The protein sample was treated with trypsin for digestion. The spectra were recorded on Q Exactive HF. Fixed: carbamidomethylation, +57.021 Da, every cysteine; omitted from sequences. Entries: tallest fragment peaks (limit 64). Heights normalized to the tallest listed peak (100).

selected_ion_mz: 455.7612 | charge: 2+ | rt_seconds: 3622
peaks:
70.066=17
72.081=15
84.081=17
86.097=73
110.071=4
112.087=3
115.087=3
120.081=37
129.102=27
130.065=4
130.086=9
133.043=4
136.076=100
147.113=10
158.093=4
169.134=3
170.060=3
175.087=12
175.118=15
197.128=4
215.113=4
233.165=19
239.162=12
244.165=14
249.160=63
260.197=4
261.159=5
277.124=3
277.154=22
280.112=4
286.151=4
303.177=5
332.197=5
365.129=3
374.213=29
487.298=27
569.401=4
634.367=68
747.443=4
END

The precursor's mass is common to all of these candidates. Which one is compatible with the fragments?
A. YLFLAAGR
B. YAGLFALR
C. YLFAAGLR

(A)
Matches among the b and y ions: 7 for A, 2 for B and 5 for C.

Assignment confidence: high, 99%
Fragment assignments:
ion	m/z
immonium L/I	86.097
immonium R-NH3	112.087
immonium F	120.081
immonium Y	136.076
y1-NH3	158.093
y1	175.118
y2-NH3	215.113
internal LF-CO	233.165
a2	249.160
internal LF	261.159
b2	277.154
y3-NH3	286.151
y3	303.177
internal FLA	332.197
y4	374.213
y5	487.298
y6	634.367
y7	747.443